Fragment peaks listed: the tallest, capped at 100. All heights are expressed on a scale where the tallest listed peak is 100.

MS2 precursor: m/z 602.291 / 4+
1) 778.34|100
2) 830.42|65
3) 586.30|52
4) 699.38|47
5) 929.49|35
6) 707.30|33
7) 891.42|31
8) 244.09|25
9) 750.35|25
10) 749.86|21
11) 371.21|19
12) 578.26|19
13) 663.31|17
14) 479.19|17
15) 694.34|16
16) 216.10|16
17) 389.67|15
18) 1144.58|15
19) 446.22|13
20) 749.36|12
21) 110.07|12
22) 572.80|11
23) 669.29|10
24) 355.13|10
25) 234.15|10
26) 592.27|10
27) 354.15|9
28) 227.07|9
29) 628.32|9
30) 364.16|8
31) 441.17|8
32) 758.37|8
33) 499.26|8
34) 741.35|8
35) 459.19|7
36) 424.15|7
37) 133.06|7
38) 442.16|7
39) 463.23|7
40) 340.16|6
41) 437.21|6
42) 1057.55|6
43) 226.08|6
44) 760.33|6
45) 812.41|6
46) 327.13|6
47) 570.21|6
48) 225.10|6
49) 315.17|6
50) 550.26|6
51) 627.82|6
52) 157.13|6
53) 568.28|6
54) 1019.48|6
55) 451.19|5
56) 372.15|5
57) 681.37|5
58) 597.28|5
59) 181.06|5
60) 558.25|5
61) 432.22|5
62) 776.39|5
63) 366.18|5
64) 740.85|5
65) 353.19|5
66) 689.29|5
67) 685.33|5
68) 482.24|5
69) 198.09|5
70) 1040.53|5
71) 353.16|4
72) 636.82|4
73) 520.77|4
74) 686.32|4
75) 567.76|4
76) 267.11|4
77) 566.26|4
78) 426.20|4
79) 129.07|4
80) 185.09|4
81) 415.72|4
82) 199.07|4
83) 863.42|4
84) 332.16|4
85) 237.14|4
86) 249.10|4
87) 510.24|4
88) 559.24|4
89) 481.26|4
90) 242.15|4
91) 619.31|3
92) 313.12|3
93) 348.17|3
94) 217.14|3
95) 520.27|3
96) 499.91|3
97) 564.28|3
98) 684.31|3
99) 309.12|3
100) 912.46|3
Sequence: DPEHVEALQDQSQVMLSQHSK
Conf.: high, 99%
PTMs: none
Calculated monoisotopic mass: 2405.1281 Da
Share of listed intensity explained: 84%
Order taken from the database: D1-H4, S20-K21
Marked peaks: {"110.07": "immonium H", "185.09": "a2", "198.09": "int. QS-H2O", "216.10": "int. QS", "225.10": "int. HS", "234.15": "y2", "237.14": "int. HV", "242.15": "int. LQ", "244.09": "int. QD", "249.10": "int. EH-H2O", "267.11": "int. EH", "315.17": "int. SQV", "348.17": "int. EHV-H2O", "353.16": "int. SQH", "353.19": "y3-H2O", "354.15": "b6++", "364.16": "int. PEH", "366.18": "int. EHV", "371.21": "y3", "372.15": "int. QDQ", "389.67": "b7++", "415.72": "y7++", "437.21": "b8-H2O++", "446.22": "b8++", "451.19": "a4", "459.19": "int. QDQS", "463.23": "y12+++", "479.19": "b4", "481.26": "y4-H2O", "482.24": "y4-NH3", "499.26": "y4", "510.24": "b9++", "520.27": "y9-H2O++", "520.77": "y9-NH3++", "550.26": "a5", "559.24": "b10-NH3++", "564.28": "y10-NH3++", "567.76": "b10++", "568.28": "y5-H2O", "572.80": "y10++", "578.26": "b5", "586.30": "y5", "592.27": "int. PEHVE", "627.82": "y11-H2O++", "628.32": "y11-H2O++ M+1", "636.82": "y11++", "663.31": "int. PEHVEA", "681.37": "y6-H2O", "685.33": "y12-H2O++", "689.29": "b6-H2O", "694.34": "y12++", "699.38": "y6", "707.30": "b6", "749.36": "y13-H2O++", "749.86": "y13-NH3++", "750.35": "y13-NH3++ M+1", "758.37": "y13++", "760.33": "b7-H2O", "778.34": "b7", "812.41": "y7-H2O", "830.42": "y7", "863.42": "a8", "891.42": "b8", "912.46": "y8-NH3", "929.49": "y8", "1019.48": "b9", "1040.53": "y9-NH3", "1057.55": "y9", "1144.58": "y10"}

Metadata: The sample was prepared from Homo sapiens. Protease: trypsin. Ion dissociation was performed by HCD.